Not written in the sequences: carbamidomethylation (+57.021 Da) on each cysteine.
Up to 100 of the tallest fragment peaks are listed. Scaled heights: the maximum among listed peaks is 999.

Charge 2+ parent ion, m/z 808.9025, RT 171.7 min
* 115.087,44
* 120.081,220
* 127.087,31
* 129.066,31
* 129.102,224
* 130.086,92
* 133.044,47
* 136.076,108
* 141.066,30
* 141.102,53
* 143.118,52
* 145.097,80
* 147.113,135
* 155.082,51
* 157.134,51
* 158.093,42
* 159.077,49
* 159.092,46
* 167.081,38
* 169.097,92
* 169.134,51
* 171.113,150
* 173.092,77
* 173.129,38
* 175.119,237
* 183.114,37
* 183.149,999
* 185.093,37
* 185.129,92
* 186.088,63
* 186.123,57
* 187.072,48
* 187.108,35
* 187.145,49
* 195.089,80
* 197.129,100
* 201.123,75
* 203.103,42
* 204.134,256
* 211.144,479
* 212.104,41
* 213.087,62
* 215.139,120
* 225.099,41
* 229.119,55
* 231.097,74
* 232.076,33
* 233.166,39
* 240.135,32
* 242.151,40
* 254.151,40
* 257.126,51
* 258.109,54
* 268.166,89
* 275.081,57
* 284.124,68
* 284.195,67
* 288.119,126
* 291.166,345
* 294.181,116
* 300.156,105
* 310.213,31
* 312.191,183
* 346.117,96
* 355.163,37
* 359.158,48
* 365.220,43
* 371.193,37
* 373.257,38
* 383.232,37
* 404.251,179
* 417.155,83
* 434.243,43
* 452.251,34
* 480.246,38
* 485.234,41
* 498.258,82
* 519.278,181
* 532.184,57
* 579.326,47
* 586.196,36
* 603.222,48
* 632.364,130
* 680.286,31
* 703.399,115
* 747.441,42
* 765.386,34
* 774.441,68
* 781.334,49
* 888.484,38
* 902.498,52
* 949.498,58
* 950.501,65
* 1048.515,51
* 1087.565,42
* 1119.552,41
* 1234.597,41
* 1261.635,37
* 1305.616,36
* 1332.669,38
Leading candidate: PLTADACNAALDLSGK
Confidence: 99%
Mods: only the fixed ones
Molecular formula: C67H113N19O25S
Matched intensity: 68%
Measured neutral mass: 1615.790 Da
Termini: one end was not made by the enzyme
Order taken from the database: P1-L2
Peak labels:
  183.149 a2
  211.144 b2
  291.166 y3
  204.134 y2
  129.102 y1-H2O
  312.191 b3
  519.278 y5
  404.251 y4
  147.113 y1
  632.364 y6
  288.119 internal TAD
  215.139 internal LT
  294.181 b3-H2O
  703.399 y7
  300.156 internal ALD
  197.129 internal LT-H2O
  346.117 internal ACN
  185.129 internal AL
  130.086 y1-NH3
  417.155 internal ACNA
  498.258 b5
  145.097 internal TA-CO
  173.092 internal TA
  201.123 internal LS
  774.441 y8
  284.195 a3
  186.088 internal NA
  186.123 y2-H2O
  275.081 internal CN
  229.119 internal LD
  258.109 internal ADA
  157.134 internal AL-CO
  1048.515 y10
  155.082 internal TA-H2O
  257.126 internal NAA
  159.077 internal AD-CO
  187.145 internal LT-CO
  359.158 internal TADA
  187.072 internal AD
  133.044 immonium C(cam)
  365.220 b4-H2O
  158.093 internal NA-CO
  1234.597 y12
  1119.552 y11
  173.129 internal LS-CO
  480.246 b5-H2O
  888.484 y9
  183.114 internal LS-H2O
  371.193 internal AALD
  383.232 b4
  1305.616 y13
  187.108 y2-NH3
  232.076 internal AC

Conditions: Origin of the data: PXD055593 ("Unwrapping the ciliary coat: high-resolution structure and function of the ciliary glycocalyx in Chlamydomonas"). The biological source of the sample is Chlamydomonas reinhardtii. Sample conditions: strain: M32; genotype: wild type; material: isolated cilia. Digestion was done with trypsin. Instrument: Q Exactive HF; fragmentation: HCD.